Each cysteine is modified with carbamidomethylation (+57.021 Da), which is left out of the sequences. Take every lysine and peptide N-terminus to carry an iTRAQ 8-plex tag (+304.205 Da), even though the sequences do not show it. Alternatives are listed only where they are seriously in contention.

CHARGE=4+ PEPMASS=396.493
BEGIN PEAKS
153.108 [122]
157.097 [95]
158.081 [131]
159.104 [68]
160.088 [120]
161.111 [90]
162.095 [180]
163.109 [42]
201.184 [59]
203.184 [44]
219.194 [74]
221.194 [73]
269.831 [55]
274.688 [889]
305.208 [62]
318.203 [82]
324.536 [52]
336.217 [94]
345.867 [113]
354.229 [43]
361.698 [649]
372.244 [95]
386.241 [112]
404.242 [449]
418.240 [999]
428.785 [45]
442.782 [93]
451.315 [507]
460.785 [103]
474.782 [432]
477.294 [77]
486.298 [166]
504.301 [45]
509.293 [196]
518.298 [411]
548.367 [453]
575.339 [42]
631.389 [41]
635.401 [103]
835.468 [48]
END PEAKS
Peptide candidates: {"RM[+15.9949]NLISPK": 0.99}
Modifications: oxidation on M2; Share of listed intensity explained: 63%; Bonds covered: 5 of 7; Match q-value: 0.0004; Protein: Geranylgeranyl diphosphate reductase, chloroplastic (PTTT1_LOCUS1495, A0A8J9T4A5); Taxon: Phaeodactylum tricornutum; Measured neutral mass: 1581.943 Da
Explained peaks:
- y(2)++, 274.688
- y(3)++, 318.203
- b(3)++, 361.698
- b(4)++, 418.240
- y(1), 451.315
- b(5)++, 474.782
- b(6)-H2O++, 509.293
- b(6)++, 518.298
- y(2), 548.367
- y(3), 635.401
- b(4), 835.468

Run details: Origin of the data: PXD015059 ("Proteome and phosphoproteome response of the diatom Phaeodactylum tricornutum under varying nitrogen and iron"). Organism: Phaeodactylum tricornutum. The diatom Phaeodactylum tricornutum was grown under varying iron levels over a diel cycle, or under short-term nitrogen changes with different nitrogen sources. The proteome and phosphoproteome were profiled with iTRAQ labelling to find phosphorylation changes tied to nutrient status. Sample conditions: material: cells. The protease here was trypsin. The mass spectrometer was LTQ Orbitrap Velos.